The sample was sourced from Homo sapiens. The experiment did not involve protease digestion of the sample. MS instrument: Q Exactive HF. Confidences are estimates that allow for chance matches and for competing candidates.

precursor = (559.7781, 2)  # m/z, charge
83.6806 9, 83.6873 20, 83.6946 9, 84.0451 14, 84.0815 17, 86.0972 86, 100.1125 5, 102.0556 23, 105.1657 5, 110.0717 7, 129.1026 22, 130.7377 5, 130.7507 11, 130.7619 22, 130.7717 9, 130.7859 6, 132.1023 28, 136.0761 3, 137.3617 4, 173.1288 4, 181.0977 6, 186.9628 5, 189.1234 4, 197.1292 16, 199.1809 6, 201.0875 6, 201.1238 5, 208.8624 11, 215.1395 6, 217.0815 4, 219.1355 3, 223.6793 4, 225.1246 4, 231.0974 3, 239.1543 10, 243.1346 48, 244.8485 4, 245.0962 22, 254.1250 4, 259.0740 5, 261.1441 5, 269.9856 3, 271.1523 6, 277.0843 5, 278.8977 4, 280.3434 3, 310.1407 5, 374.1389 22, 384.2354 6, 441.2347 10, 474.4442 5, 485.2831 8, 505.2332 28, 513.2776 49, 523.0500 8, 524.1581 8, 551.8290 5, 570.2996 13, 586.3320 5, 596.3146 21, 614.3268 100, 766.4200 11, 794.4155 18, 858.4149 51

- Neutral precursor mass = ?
  It is 1117.542 Da, since (m/z − 1.00728) × 2 gives that value.

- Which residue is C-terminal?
  Leucine or isoleucine (L/I).

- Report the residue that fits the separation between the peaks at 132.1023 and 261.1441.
  Taking the difference yields 129.0418, in agreement with glutamate (E), residue mass 129.0426.

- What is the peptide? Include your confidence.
  * NRLETPM[Oxidation]EL - 0.99

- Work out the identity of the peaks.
  b5+ = 614.33, imm(L/I) = 86.10, b7+ = 858.41, b4+ = 513.28, y2-H2O+ = 243.13, y4+ = 505.23, y1+ = 132.10, imm(E) = 102.06, internal PM[Oxidation]E = 374.14, internal PM[Oxidation] = 245.10, b5-H2O+ = 596.31, b7-CH4SO+ = 794.42, imm(E-H2O) = 84.05, y4-CH4SO+ = 441.23, a4+ = 485.28, b3+ = 384.24, b2+ = 271.15, internal M[Oxidation]E-H2O = 259.07, a5+ = 586.33, y2+ = 261.14, internal M[Oxidation]E = 277.08, b2-NH3+ = 254.13, internal ET = 231.10

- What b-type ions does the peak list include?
  b2, b3, b4, b5 and b7.

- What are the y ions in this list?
  y1, y2 and y4.

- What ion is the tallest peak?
  The peak at m/z 614.3268 is the ion b5+, which here means the first 5 residues (NRLET), charge 1+.